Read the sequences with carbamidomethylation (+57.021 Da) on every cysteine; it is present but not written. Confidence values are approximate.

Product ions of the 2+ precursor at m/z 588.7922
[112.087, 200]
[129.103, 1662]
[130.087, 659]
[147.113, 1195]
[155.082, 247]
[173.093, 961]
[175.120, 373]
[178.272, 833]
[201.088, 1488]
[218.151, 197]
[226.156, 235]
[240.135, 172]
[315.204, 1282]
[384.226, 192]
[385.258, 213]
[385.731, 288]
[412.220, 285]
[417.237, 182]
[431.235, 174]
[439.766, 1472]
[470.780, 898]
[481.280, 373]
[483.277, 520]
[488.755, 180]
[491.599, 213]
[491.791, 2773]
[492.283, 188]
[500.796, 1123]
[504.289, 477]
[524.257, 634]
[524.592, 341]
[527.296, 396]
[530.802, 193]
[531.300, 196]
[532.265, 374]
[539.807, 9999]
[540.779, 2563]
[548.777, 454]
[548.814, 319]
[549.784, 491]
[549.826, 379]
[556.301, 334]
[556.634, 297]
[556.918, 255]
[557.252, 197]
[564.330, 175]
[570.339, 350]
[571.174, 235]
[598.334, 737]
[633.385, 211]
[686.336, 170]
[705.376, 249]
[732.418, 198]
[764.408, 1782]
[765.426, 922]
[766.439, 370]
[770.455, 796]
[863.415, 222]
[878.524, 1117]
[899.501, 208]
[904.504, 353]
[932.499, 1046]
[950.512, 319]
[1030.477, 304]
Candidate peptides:
#1 AELGRAPS(+79.97)PAK (confidence 99%)
Mods: phosphorylation on S8
Elemental formula: C47H82N15O18P
Precursor mass error: -0.1 ppm
Bonds covered: 7 of 10
Measured neutral mass: 1175.570 Da
Stretches of unproven order: A1-E2, G4-R5, P7-S8
Labelled peaks:
112.087  immonium R-NH3
129.103  y1-H2O
130.087  y1-NH3
147.113  y1
173.093  a2
201.088  b2
218.151  y2
315.204  y3
384.226  y4-H3PO4
431.235  b9-H3PO4²⁺
439.766  y9-H3PO4²⁺
481.280  y5-H3PO4
488.755  y9²⁺
504.289  y10-H3PO4²⁺
527.296  b5
539.807  p-H3PO4²⁺
570.339  a6
598.334  b6
764.408  b8-H3PO4
863.415  y8
878.524  y9-H3PO4
932.499  b10-H3PO4
1030.477  b10

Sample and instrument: Species in the dataset: Saccharomyces cerevisiae and Homo sapiens. Sample details: extract: phosphopeptides (Fe(III)-IMAC enrichment). Tandem mass spectra were obtained on Orbitrap Fusion Lumos.